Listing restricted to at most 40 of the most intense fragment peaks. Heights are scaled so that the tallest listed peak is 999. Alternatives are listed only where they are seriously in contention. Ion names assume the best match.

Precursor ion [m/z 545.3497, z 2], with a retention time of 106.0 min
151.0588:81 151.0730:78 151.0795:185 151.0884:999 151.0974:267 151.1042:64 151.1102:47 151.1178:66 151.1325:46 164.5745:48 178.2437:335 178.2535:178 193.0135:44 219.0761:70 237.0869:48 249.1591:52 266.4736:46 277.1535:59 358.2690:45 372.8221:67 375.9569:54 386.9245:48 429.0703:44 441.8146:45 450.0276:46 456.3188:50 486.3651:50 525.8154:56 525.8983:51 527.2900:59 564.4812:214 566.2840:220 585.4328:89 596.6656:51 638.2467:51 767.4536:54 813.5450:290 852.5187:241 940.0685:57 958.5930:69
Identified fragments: y3+ +LLL (358.2690); y4+ +K (486.3651); y5+ +V (585.4328); y7+ +DI (813.5450); b2+ +YL (277.1535); b8+ (958.5930); a2+ (249.1591)
Proposed peptide: YLDIVKLLL
Confidence: 90%
Runners-up: none
Modifications: none
Elemental formula: C54H92N10O13
Monoisotopic mass: 1088.6845 Da
Matched intensity: 14%
Bond coverage: 5 of 8
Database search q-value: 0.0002
Organism: Homo sapiens

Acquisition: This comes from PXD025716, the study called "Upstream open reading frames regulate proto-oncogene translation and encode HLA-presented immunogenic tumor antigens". The biological source of the sample is Homo sapiens. The sample: material: CD34-enriched hematopoietic progenitor cells from mobilized blood; clinical group: benign (no hematological malignancy); extract: HLA class I peptides (W6/32 immunoaffinity); method: nano-LC-MS/MS, Orbitrap Fusion Lumos, CID, positive. Proteolytic digestion was not part of the sample preparation. Method used for fragmentation: CID.